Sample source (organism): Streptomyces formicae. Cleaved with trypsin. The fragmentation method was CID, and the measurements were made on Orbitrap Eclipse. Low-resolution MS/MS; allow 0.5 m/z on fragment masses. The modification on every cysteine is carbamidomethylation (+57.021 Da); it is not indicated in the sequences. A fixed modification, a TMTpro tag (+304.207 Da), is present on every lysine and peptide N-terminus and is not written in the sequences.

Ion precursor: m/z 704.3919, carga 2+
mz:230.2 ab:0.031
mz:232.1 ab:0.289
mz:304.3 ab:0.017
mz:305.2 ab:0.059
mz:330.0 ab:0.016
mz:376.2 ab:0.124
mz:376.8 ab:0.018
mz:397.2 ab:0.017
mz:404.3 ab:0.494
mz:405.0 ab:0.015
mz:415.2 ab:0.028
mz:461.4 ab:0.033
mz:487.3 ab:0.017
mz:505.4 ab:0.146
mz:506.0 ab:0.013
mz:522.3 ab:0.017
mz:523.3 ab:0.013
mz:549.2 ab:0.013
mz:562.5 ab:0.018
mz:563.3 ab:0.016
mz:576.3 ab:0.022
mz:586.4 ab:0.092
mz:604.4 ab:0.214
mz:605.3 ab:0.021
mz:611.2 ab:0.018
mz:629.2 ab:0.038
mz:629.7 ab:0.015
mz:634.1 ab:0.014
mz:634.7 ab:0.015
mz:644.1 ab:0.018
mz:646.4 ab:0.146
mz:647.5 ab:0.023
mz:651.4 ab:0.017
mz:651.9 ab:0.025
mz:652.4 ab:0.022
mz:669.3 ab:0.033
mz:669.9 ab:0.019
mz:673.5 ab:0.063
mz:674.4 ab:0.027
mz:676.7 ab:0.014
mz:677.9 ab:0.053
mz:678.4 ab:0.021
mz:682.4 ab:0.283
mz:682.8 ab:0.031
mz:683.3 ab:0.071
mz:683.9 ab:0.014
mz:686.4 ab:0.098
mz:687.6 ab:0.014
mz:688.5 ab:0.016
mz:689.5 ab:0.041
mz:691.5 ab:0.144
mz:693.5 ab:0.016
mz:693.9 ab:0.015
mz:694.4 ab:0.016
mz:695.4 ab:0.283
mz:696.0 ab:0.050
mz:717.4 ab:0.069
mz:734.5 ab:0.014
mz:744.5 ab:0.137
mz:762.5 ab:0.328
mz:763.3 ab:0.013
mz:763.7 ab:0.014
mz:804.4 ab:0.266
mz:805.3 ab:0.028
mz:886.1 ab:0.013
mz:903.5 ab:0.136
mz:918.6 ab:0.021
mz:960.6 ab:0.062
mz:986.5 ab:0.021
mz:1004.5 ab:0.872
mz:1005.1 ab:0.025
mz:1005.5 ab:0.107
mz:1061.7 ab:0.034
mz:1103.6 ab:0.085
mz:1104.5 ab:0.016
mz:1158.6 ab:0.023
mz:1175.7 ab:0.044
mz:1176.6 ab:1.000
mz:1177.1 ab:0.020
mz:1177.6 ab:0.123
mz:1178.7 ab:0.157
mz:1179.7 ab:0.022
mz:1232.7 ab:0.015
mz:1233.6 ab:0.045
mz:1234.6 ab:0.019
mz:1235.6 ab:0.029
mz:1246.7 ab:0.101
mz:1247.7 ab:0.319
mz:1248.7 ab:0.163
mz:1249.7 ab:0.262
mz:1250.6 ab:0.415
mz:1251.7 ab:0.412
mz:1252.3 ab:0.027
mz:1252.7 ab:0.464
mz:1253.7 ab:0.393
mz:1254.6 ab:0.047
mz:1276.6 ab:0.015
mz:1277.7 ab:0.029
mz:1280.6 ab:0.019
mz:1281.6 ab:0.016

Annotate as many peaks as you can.
y(2) at 232.1, y(6) at 646.4, y(7) at 717.4, y(8) at 804.4, y(9) at 903.5, y(10) at 1004.5, b(1) at 404.3, b(2) at 505.4, b(3) at 604.4, b(4) at 691.5, b(5) at 762.5, b(7) at 960.6, b(8) at 1061.7, b(9) at 1176.6, b(10) at 1233.6, y(6)-NH3 at 629.2, y(10)-H2O at 986.5, b(3)-H2O at 586.4, b(4)-H2O at 673.5, b(5)-H2O at 744.5, b(9)-H2O at 1158.6, a(1) at 376.2, parent-H2O(2+) at 695.4, b(3) isotope at 605.3, y(6) isotope at 647.5, b(5) isotope at 763.3, y(8) isotope at 805.3, b(10) isotope at 1234.6

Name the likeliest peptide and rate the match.
VTVSAPTTDGR (99%)

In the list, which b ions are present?
b1, b2, b3, b4, b5, b7, b8, b9 and b10.

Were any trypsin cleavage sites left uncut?
No missed sites.